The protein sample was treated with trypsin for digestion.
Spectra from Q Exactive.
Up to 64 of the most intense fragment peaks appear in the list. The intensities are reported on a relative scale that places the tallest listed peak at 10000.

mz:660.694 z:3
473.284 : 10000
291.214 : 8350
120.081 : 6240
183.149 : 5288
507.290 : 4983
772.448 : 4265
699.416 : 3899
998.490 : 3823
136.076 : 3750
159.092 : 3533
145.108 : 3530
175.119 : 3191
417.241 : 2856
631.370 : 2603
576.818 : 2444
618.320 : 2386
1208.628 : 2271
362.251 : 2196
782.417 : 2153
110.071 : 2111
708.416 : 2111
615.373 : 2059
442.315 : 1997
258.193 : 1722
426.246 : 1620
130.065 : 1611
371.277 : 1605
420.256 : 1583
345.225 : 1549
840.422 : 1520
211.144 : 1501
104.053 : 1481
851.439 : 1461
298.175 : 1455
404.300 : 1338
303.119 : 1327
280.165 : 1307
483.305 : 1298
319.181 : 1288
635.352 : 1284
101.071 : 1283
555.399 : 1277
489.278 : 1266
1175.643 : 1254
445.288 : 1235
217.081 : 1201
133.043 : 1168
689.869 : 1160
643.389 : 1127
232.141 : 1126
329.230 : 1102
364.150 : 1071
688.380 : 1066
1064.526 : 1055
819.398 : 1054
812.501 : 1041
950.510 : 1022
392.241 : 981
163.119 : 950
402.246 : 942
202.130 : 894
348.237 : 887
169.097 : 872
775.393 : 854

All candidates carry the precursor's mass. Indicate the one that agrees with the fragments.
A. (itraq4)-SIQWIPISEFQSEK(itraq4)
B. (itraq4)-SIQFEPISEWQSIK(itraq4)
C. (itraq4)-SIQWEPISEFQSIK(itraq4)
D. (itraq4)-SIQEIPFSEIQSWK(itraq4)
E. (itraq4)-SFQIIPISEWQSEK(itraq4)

A
Matched b and y fragment ions: 11 for A, 5 for B, 5 for C, 5 for D and 5 for E.

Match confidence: very strong
Marked peaks: immonium Q at 101.071, immonium F at 120.081, cleaved tag at 145.108, immonium W at 159.092, int IP-CO at 183.149, int IP at 211.144, int SE at 217.081, b1 at 232.141, int PIS-H2O at 280.165, y1 at 291.214, int PIS at 298.175, b2 at 345.225, int SEF at 364.150, y2-H2O at 402.246, y2 at 420.256, a3 at 445.288, b3 at 473.284, y3-H2O at 489.278, y3 at 507.290, y4-NH3 at 618.320, y4 at 635.352, b5 at 772.448, y5 at 782.417, y7 at 998.490, y9 at 1208.628